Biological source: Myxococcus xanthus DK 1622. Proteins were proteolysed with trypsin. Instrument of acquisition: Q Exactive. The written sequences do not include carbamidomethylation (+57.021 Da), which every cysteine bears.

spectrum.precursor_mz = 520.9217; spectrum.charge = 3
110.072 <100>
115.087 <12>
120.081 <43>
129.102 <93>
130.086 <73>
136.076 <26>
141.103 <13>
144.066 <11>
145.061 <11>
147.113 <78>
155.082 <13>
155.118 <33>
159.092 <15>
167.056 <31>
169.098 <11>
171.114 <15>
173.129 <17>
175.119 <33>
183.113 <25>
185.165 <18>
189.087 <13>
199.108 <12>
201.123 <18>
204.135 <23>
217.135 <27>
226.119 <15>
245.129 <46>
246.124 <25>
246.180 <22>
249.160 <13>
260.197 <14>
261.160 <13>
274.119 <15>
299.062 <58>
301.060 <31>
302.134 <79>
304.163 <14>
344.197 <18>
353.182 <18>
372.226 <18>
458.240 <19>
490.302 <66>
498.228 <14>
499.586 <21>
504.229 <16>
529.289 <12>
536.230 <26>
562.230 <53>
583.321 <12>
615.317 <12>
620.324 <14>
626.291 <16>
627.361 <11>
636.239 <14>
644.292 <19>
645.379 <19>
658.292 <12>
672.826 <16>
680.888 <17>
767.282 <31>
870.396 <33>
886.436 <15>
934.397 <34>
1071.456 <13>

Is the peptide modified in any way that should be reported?
Yes, report oxidation on M1.

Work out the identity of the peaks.
110.072 immonium H; 129.102 y1-18; 147.113 y1; 130.086 y1-17; 490.302 y4; 562.230 b4; 120.081 immonium F; 934.397 b8; 870.396 b8-64; 536.230 b9^2; 246.180 y2; 499.586 p-64^3; 344.197 internal PFV; 886.436 y8; 498.228 b4-64; 1071.456 b9; 658.292 b11^2; 627.361 y5

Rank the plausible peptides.
M(+15.99)REELGSDHPFVK
Chance of being right: 99%

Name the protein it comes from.
Dipeptidyl-peptidase (MXAN_3774, Q1D5W7), residues 459 to 471.

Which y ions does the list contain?
y1, y2, y4, y5 and y8.

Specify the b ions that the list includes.
b4, b8, b9 and b11.